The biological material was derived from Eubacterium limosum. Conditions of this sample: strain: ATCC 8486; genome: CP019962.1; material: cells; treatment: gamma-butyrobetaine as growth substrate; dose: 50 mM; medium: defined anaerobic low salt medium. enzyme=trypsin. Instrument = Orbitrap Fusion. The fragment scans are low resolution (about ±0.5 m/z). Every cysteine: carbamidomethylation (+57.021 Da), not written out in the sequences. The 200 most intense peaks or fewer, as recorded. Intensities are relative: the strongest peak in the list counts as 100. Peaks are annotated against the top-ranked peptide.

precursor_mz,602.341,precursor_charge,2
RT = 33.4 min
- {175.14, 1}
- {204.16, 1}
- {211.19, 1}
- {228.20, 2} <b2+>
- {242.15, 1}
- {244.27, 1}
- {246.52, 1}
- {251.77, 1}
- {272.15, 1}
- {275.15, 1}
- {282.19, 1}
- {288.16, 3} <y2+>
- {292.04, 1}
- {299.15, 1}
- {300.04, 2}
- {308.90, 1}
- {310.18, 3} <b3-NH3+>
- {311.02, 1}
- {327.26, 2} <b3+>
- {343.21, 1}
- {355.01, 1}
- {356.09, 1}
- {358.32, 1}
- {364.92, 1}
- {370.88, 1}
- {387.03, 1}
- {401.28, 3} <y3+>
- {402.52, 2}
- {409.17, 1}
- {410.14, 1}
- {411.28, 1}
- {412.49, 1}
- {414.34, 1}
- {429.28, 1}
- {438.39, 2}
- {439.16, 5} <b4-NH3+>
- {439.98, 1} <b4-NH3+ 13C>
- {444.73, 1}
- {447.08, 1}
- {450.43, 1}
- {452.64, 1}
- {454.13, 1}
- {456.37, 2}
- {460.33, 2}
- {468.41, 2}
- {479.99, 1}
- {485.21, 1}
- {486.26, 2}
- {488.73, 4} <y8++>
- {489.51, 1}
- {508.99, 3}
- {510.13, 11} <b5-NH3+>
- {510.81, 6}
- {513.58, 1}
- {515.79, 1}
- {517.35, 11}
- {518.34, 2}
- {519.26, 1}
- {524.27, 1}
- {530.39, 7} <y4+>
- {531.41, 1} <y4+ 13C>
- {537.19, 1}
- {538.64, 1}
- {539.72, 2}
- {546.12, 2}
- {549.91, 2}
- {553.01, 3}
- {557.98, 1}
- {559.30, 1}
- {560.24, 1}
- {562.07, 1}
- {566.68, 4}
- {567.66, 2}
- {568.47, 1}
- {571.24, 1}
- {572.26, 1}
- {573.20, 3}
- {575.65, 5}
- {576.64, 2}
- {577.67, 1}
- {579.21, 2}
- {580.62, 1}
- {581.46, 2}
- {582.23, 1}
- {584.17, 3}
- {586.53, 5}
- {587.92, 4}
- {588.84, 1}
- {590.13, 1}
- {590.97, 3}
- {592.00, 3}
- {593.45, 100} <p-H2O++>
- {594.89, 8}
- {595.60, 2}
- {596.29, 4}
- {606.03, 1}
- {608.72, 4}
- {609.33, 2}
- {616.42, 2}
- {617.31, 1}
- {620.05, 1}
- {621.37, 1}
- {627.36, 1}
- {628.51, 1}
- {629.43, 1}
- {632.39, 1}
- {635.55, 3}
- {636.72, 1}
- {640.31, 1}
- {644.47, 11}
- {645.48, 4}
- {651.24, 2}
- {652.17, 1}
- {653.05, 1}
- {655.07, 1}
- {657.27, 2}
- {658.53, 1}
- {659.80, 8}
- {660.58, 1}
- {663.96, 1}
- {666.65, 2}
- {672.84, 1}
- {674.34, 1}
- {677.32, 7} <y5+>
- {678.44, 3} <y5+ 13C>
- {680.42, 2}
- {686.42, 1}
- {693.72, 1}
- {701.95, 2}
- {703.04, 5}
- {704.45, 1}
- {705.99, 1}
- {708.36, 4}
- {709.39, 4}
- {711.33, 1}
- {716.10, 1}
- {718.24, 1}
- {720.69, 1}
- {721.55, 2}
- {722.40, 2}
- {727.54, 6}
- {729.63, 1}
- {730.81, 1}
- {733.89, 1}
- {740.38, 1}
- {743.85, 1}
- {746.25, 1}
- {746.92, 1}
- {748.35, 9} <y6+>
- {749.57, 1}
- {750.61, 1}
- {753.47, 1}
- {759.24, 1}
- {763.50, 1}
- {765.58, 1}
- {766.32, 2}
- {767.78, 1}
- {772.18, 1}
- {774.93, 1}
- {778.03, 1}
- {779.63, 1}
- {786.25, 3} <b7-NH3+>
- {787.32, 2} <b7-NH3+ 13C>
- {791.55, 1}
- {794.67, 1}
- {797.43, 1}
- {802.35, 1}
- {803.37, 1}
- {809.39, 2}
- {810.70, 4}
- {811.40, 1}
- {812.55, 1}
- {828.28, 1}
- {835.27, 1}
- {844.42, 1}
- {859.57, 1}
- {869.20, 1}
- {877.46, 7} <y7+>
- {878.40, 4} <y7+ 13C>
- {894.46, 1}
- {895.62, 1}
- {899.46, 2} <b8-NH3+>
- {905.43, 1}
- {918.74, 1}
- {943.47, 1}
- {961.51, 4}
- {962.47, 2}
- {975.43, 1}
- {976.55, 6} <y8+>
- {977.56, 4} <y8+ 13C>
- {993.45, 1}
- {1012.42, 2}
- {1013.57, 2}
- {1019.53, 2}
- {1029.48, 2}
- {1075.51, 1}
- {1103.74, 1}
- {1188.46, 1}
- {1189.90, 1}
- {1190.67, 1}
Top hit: QVVEAFELLR
Match confidence: almost certain, 99%
Not ruled out: -
Explained intensity: 39% | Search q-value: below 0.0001 | Measured neutral mass: 1202.667 Da